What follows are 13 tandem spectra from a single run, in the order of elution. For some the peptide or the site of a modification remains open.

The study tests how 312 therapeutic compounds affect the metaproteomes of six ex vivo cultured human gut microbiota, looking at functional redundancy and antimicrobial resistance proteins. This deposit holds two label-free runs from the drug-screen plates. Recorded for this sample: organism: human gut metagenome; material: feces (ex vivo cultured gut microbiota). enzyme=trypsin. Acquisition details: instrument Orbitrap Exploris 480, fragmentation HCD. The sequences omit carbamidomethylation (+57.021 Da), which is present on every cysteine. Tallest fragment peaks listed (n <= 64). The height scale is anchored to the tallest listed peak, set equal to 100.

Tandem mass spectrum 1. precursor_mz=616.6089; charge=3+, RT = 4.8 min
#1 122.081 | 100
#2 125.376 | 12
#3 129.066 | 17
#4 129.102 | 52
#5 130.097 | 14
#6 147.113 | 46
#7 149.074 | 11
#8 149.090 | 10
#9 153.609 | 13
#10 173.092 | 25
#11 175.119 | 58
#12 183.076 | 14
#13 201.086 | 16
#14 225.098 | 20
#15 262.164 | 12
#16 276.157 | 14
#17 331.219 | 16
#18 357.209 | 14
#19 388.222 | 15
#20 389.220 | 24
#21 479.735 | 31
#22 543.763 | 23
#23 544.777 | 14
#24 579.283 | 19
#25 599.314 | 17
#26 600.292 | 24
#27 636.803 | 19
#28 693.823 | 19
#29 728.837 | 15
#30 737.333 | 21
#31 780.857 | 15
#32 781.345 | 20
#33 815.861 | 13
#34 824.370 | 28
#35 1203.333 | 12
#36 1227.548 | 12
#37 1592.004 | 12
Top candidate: EASSSDNAGAPKGDDDRR (confidence 0.99)
Neutral mass: 1846.805 Da
Residues whose order the peaks leave open: E1-A2, D6-N7, G9-A10, P11-D16
Annotation: 173.092 (a2), 175.119 (y1), 183.076 (b2-H2O), 201.086 (b2), 331.219 (y2), 479.735 (y8(2+)), 543.763 (y10(2+)), 579.283 (y11(2+)), 693.823 (y13(2+)), 728.837 (y14-NH3(2+)), 737.333 (y14(2+)), 780.857 (y15(2+)), 815.861 (y16-NH3(2+)), 824.370 (y16(2+))

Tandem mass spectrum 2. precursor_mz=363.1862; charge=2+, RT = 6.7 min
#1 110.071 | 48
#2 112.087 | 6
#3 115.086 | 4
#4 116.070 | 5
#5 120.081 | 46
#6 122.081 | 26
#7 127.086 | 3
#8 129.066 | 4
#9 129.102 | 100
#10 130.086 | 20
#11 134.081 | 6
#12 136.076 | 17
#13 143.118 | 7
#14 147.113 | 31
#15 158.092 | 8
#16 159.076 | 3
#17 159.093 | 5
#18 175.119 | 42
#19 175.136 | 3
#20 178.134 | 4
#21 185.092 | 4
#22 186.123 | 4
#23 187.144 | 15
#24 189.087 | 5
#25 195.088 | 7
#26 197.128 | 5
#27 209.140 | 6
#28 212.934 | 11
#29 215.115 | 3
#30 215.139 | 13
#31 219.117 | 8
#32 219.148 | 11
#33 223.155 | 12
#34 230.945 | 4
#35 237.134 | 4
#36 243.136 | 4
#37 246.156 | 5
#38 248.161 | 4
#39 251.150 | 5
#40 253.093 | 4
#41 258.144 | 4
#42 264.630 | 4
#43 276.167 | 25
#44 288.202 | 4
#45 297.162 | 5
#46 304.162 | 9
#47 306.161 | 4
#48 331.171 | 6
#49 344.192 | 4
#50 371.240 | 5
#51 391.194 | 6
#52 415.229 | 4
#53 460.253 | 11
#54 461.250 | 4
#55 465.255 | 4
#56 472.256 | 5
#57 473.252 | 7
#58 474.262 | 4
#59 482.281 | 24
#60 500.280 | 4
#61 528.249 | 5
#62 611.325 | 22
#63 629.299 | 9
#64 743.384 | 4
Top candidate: no reliable match
Neutral mass: 724.358 Da

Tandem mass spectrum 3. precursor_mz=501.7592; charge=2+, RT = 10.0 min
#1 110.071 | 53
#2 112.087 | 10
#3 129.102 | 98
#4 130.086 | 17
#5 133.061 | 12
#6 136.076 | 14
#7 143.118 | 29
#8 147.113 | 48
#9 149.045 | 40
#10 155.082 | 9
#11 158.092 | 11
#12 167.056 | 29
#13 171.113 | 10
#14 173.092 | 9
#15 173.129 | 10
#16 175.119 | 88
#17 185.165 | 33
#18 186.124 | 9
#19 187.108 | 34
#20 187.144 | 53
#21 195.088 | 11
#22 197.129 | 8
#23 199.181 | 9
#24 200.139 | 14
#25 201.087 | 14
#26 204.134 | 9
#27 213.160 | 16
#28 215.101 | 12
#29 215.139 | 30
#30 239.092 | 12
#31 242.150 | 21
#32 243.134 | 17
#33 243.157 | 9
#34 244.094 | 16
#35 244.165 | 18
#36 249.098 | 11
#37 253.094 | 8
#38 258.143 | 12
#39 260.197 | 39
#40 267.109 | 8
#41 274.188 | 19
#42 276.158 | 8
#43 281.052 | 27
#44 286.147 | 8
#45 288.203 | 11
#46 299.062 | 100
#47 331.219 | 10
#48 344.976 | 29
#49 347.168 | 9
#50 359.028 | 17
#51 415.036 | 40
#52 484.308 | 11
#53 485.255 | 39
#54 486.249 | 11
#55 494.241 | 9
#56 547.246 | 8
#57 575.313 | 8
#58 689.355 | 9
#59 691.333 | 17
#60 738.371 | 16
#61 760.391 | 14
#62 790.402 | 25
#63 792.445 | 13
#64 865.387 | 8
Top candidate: no reliable match
Neutral mass: 1001.504 Da

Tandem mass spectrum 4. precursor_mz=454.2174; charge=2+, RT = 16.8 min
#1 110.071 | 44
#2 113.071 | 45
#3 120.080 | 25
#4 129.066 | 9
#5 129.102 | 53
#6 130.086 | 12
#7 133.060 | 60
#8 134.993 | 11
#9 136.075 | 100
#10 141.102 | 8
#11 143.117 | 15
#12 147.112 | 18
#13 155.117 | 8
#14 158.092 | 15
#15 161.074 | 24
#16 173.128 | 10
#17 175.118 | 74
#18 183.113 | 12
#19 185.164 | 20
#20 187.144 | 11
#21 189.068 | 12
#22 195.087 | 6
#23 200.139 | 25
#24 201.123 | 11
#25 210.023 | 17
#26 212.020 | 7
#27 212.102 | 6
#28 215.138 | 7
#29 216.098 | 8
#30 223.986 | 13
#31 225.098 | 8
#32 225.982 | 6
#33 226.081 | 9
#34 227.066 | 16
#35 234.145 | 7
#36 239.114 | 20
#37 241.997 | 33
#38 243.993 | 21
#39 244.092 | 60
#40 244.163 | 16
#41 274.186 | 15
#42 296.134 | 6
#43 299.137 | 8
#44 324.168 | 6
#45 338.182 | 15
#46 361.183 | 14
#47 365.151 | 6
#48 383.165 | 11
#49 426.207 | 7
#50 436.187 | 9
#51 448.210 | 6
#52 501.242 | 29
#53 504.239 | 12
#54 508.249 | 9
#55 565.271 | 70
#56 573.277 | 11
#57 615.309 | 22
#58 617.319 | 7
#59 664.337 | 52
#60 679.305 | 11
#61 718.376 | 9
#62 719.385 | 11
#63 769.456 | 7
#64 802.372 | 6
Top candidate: DQVGFADR (confidence 0.90)
Neutral mass: 906.420 Da
Residues whose order the peaks leave open: D1-Q2, A6-D7
Annotation: 120.080 (Imm-F), 158.092 (y1-NH3), 175.118 (y1), 216.098 (a2), 226.081 (b2-H2O), 227.066 (b2-NH3), 244.092 (b2), 361.183 (y3), 508.249 (y4), 565.271 (y5), 664.337 (y6)

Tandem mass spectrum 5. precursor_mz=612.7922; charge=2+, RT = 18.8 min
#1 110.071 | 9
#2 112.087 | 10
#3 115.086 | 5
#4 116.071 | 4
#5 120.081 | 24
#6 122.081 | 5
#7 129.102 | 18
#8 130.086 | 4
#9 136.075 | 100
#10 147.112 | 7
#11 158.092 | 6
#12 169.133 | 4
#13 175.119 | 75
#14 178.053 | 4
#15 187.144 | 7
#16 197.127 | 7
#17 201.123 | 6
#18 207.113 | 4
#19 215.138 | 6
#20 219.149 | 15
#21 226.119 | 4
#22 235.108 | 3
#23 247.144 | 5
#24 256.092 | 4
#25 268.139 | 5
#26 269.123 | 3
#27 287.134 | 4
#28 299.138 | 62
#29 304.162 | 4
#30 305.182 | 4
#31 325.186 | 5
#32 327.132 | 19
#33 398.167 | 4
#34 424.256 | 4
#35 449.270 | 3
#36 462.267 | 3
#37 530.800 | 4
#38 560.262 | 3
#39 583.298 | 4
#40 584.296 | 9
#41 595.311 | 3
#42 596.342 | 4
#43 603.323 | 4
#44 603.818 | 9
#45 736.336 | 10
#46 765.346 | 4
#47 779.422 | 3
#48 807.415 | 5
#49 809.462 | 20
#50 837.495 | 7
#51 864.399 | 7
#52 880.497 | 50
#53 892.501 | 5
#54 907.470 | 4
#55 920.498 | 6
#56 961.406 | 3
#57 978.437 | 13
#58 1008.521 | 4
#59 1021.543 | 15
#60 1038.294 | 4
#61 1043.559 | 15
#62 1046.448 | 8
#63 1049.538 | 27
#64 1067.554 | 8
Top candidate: unidentified
Neutral mass: 1223.570 Da

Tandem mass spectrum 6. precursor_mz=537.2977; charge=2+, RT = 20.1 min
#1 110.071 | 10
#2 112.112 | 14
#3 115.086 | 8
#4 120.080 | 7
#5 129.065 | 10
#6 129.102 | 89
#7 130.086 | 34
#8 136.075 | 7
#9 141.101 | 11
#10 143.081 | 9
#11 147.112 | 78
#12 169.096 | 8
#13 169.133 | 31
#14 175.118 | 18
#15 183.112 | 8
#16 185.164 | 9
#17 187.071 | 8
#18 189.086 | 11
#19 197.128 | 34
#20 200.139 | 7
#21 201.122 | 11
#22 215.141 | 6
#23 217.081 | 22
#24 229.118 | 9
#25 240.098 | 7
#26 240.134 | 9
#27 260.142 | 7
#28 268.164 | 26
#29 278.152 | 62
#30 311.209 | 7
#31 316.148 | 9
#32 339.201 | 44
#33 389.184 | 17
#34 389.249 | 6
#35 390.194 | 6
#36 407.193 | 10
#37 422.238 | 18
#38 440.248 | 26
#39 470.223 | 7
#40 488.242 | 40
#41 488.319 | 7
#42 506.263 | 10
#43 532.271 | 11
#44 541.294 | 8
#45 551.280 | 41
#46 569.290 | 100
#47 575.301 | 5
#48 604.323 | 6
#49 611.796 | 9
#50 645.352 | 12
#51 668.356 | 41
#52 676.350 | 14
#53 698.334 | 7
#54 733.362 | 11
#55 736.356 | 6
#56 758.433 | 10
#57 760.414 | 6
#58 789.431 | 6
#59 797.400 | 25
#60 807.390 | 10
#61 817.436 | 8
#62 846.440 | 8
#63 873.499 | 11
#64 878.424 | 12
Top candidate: SEVILAAGGEK (confidence 0.85)
Neutral mass: 1072.581 Da
Residues whose order the peaks leave open: S1-E2, G8-E10
Annotation: 129.102 (y1-H2O), 130.086 (y1-NH3), 147.112 (y1), 189.086 (a2), 217.081 (b2), 316.148 (b3), 390.194 (y4), 532.271 (y6), 645.352 (y7), 758.433 (y8)

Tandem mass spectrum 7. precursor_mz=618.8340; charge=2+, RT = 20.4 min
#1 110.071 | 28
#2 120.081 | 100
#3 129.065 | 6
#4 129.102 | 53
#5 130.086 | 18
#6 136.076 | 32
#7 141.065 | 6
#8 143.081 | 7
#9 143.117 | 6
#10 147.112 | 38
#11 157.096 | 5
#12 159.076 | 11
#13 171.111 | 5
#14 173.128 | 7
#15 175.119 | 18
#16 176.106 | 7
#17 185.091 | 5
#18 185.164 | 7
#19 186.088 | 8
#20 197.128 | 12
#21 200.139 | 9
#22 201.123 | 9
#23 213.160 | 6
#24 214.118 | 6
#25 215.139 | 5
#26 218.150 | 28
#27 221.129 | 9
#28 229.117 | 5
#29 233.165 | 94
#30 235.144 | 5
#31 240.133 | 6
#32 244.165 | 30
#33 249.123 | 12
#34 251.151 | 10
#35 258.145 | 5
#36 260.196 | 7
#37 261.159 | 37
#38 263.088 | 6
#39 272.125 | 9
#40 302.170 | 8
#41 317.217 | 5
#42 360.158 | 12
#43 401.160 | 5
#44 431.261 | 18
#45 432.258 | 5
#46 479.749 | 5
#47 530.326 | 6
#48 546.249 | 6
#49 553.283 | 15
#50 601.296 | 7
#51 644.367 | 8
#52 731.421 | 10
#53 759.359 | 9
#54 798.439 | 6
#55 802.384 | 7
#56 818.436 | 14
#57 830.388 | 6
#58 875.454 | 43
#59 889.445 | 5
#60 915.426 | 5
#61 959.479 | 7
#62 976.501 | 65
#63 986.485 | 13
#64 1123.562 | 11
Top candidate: IFSDGIEITNK (confidence 0.40)
Neutral mass: 1235.653 Da
Annotation: 120.081 (Imm-F), 129.102 (y1-H2O), 130.086 (y1-NH3), 143.117 (int(GI-CO)), 147.112 (y1), 171.111 (int(GI)), 197.128 (int(IT-H2O)), 215.139 (int(IT)), 233.165 (a2), 261.159 (b2), 479.749 (y9-H2O(2+)), 553.283 (y10-H2O(2+)), 875.454 (b8), 959.479 (y9-NH3), 976.501 (b9), 1123.562 (y10)

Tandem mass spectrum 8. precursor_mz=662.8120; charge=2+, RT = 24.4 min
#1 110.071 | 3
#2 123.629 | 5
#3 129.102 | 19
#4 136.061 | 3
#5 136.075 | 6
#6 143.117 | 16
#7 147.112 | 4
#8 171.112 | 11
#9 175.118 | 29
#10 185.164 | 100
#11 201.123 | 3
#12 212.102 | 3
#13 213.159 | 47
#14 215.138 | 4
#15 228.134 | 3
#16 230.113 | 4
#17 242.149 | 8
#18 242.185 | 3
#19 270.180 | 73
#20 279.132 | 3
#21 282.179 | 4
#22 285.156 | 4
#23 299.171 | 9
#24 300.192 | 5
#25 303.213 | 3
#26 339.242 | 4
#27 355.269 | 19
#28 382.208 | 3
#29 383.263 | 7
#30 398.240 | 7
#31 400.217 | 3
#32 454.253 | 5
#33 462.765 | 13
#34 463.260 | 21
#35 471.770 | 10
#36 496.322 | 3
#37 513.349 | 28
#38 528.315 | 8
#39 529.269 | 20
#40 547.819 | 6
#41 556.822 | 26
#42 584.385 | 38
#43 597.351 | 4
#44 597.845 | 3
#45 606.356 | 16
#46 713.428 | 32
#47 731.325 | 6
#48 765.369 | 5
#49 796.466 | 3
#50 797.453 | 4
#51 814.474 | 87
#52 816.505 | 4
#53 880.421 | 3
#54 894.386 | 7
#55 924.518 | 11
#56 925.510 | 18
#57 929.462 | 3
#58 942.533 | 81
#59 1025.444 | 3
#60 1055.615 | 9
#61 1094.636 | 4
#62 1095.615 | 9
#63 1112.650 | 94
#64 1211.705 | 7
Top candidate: none found
Neutral mass: 1323.609 Da
A peptide near this m/z would explain some peaks: IVGLQTEAPLKR, charge 2, m/z 662.90; its peaks: 175.118 (y1), 213.159 (b2), 270.180 (b3), 303.213 (y2), 383.263 (b4), 513.349 (y4), 584.385 (y5), 713.428 (y6), 814.474 (y7), 942.533 (y8), 1055.615 (y9), 1211.705 (y11)

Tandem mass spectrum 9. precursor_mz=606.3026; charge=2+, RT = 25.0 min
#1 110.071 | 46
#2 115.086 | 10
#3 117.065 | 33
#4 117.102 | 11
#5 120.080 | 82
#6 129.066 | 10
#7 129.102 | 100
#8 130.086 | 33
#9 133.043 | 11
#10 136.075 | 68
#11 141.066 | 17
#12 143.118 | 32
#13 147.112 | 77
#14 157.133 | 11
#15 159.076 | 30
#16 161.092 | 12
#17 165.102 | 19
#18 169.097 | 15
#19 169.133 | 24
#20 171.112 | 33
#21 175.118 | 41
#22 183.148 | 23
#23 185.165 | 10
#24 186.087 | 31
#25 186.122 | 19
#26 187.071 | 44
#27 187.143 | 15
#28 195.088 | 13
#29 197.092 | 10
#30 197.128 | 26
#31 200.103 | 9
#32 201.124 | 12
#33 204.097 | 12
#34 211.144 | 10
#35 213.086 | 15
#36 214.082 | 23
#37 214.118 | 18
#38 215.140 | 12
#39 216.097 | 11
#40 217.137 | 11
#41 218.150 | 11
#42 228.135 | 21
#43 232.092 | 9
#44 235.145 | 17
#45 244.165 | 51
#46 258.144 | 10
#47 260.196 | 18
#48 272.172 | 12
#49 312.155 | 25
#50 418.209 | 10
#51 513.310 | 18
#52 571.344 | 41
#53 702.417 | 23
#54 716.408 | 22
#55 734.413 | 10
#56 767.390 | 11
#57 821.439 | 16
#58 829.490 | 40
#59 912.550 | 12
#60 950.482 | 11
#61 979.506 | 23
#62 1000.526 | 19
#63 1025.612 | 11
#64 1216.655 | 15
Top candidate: unknown
Neutral mass: 1210.591 Da

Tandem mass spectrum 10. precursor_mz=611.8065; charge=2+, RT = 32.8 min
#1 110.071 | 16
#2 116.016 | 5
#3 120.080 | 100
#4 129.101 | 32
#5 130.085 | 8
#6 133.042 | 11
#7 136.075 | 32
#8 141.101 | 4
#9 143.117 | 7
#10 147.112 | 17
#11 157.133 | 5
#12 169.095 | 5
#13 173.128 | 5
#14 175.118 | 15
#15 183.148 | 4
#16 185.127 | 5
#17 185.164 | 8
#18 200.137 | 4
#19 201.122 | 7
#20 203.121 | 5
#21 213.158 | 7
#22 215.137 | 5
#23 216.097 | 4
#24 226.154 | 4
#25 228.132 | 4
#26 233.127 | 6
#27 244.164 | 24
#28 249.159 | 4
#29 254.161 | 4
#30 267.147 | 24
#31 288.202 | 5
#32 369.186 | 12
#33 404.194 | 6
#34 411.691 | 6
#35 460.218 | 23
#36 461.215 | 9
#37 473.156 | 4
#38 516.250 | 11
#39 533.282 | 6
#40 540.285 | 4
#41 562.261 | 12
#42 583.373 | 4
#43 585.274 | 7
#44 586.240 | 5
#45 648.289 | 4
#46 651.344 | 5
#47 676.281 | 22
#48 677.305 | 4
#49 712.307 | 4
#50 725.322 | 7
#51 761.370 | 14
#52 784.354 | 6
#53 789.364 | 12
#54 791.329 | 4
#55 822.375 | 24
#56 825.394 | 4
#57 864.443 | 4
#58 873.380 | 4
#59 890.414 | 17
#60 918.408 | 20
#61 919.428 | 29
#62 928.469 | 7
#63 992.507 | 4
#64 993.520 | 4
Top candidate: no reliable match
Neutral mass: 1221.598 Da

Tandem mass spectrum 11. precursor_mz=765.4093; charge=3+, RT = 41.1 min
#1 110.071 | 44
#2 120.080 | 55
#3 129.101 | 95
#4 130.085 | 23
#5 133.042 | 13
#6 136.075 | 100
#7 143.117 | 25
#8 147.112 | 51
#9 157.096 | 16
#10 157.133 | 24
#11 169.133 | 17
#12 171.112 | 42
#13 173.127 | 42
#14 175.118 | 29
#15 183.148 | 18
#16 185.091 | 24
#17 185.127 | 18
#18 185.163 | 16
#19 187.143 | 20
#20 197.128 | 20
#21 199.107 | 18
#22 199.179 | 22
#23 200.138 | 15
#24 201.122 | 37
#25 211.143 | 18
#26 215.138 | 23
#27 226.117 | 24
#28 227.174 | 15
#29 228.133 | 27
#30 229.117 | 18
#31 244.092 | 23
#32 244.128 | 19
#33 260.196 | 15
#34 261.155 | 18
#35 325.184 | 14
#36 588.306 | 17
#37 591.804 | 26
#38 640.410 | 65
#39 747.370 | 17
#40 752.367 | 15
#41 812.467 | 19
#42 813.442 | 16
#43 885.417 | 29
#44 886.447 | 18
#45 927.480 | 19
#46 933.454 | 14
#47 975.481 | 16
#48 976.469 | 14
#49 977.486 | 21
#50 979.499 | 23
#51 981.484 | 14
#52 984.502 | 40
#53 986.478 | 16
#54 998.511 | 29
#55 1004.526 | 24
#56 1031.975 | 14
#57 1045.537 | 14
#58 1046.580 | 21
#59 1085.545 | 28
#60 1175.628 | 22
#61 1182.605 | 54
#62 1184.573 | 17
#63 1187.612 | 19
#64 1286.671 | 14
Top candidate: none found
Neutral mass: 2293.206 Da

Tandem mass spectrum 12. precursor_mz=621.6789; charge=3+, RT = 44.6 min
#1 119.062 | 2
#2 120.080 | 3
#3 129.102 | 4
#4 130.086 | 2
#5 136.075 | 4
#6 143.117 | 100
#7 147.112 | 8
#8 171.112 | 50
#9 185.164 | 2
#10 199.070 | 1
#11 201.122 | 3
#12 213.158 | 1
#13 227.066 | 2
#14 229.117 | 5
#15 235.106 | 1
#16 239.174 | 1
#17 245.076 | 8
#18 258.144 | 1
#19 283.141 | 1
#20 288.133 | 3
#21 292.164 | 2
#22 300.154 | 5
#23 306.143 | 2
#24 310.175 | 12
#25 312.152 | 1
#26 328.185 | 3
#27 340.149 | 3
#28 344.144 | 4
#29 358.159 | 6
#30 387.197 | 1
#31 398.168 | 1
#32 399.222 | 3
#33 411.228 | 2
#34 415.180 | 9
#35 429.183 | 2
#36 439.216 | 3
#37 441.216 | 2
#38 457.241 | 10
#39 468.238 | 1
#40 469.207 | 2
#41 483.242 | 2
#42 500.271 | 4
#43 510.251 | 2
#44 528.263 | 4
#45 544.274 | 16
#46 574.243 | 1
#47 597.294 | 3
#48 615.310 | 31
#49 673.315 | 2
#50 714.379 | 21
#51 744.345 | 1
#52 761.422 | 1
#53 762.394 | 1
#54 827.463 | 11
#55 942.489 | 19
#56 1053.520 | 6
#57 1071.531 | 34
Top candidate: no confident match
Neutral mass: 1862.015 Da
A peptide near this m/z would explain some peaks: AVEDLVASFYK, charge 2, m/z 621.32; its peaks: 147.112 (y1), 171.112 (b2), 300.154 (b3), 310.175 (y2), 415.180 (b4), 528.263 (b5), 544.274 (y4), 615.310 (y5), 714.379 (y6), 827.463 (y7), 942.489 (y8), 1071.531 (y9)

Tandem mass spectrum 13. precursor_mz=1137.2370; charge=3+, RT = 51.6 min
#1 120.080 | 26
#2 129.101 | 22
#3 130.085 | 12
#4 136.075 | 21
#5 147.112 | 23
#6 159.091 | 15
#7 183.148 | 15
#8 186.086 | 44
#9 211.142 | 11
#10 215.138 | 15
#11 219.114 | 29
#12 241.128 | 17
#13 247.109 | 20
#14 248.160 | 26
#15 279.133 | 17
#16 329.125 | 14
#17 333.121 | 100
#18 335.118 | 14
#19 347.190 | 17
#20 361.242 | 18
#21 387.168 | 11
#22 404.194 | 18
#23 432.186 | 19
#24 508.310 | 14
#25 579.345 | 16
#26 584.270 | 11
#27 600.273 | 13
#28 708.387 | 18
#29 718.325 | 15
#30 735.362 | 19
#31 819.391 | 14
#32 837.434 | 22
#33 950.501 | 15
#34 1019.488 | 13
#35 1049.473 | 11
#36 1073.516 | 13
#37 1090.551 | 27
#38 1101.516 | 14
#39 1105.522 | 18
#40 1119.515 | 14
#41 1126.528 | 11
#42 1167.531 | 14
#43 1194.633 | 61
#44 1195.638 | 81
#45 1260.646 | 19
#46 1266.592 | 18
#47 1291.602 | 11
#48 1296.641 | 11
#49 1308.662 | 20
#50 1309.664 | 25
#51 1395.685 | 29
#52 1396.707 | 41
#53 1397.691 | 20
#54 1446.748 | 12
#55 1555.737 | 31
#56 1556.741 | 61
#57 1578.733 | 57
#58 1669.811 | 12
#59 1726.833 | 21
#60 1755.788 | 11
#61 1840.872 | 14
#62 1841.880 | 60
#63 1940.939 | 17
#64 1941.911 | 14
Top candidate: none found
Neutral mass: 3408.689 Da
A peptide near this m/z would explain some peaks: GQM(+15.99)VNGICSNPFLEEAFLTK, charge 2, m/z 1136.05; its peaks: 147.112 (y1), 186.086 (b2), 248.160 (y2), 333.121 (b3), 361.242 (y3), 508.310 (y4), 837.434 (y7), 1194.633 (y10), 1555.737 (y13)